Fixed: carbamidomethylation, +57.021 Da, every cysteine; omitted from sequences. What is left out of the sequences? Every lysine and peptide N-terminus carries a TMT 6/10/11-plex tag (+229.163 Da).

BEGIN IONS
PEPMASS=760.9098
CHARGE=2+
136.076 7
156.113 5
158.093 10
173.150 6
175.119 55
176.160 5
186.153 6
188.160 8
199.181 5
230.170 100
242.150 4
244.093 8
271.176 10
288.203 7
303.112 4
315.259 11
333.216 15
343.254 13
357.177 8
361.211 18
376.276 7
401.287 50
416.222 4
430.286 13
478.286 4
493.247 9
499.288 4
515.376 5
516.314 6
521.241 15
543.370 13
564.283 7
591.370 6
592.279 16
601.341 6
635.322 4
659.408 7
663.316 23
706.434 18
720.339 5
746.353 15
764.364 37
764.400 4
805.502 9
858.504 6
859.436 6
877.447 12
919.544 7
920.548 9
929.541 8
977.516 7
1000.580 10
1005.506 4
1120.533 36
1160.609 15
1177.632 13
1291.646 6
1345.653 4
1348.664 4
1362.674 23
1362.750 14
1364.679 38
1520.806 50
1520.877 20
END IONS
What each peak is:
175.12 → y1 +R
288.20 → y2 +I
401.29 → y3 +I
516.31 → y4 +D
858.50 → y7 +TLQ
929.54 → y8 +A
1000.58 → y9 +A
1160.61 → y10 +C
361.21 → b1 +M
521.24 → b2 +C
592.28 → b3 +A
663.32 → b4 +A
764.36 → b5 +T
877.45 → b6 +L
1005.51 → b7 +Q
1120.53 → b8 +D
158.09 → y1-NH3
271.18 → y2-NH3
499.29 → y4-NH3
746.35 → b5-H2O
859.44 → b6-H2O
333.22 → a1
493.25 → a2
564.28 → a3
635.32 → a4
977.52 → a7
1520.81 → precursor
242.15 → int(LQ)
244.09 → int(QD)
303.11 → int(CAA)
357.18 → int(LQD)
230.17 → intact tag
Proposed peptide: MCAATLQDIIR (prob. 99%)
Formula: C61[13C]4H114N17[15N]O19S2; Calculated mass: 1519.8054 Da; Bonds covered: 10 of 10; Precursor neutral mass: 1519.805 Da; Residues the ladder does not order: none

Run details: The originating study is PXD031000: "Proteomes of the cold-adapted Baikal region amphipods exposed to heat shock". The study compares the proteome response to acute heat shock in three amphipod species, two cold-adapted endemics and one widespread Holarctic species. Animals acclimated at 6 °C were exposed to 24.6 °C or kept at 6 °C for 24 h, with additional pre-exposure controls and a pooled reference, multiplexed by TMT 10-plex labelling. Sample details: organism: Eulimnogammarus cyaneus; material: whole body; mixed conditions: heat shock (24.6 °C, 24 h), control 6 °C before and after exposition, pooled reference. For digestion, trypsin was used. Instrument used: Q Exactive. Fragment peaks have been charge-reduced to 1+ wherever their charge could be determined.